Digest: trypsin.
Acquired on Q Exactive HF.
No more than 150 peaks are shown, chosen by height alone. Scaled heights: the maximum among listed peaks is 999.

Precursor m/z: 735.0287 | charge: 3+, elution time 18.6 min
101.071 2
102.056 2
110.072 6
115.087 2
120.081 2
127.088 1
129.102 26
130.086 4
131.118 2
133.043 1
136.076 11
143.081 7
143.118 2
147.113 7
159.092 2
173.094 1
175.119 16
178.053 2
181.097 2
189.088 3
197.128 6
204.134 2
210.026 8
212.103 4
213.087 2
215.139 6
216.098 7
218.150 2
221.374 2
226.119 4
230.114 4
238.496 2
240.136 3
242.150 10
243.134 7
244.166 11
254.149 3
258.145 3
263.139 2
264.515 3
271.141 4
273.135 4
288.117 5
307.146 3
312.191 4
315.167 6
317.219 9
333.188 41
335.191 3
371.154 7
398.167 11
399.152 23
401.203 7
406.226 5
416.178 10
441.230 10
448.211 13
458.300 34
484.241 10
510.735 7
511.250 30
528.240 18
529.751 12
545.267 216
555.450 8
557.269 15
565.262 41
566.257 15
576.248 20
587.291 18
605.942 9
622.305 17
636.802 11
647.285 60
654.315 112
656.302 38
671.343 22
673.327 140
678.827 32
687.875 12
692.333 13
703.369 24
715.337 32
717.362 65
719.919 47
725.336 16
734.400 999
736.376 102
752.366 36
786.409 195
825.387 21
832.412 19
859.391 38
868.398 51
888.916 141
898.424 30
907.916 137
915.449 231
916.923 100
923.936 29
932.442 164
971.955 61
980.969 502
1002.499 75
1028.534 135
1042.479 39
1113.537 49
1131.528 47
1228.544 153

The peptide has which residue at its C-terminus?
Arginine, R.

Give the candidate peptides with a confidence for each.
QSEAIKEC(cam)SAALEIQPDSAR
Estimated confidence: firm

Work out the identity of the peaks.
101.071: a1+, 102.056: imm(E), 133.043: imm(C(cam)), 175.119: y1+, 212.103: SAA-H2O internal, 216.098: b2+, 230.114: SAA internal, 273.135: y5++, 288.117: SEA internal, 333.188: y3+, 371.154: PDSA internal, 398.167: b4-H2O+, 399.152: b4-NH3+, 401.203: SEAI internal, 416.178: b4+, 448.211: y4+, 511.250: b5-H2O+, 528.240: y5-NH3+, 545.267: y5+, 656.302: y6-NH3+, 673.327: y6+, 898.424: y8-NH3+, 915.449: y8+, 1028.534: y9+

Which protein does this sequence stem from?
PB1 domain-containing protein (PPAR00522_LOCUS13407, A0A7S0V5M7, Polytomella parva), residues 84 to 103.